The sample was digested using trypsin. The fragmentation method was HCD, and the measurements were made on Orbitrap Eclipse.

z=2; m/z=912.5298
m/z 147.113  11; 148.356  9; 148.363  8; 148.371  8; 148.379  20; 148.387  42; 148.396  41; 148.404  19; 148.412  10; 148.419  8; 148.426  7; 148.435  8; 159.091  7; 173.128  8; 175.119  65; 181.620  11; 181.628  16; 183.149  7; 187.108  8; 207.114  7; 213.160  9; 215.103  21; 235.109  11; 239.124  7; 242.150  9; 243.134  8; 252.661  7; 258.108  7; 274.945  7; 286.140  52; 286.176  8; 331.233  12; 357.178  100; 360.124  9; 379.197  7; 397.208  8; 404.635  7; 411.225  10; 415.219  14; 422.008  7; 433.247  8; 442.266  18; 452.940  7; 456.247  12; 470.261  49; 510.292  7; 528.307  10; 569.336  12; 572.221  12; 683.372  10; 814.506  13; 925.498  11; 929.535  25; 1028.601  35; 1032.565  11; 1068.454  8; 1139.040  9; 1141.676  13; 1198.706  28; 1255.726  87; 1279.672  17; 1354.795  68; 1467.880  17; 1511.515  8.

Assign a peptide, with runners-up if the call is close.
DVAAIVGGLVDAEALVALK
Match confidence: 99%

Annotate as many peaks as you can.
y1 (147.113), y3 (331.233), y8 (814.506), y9 (929.535), y10 (1028.601), y11 (1141.676), y12 (1198.706), y13 (1255.726), y14 (1354.795), y15 (1467.880), b2 (215.103), b3 (286.140), b4 (357.178), b5 (470.261), b6 (569.336), b8 (683.372), a2 (187.108), a5 (442.266), internal IV (213.160), internal VAA (242.150)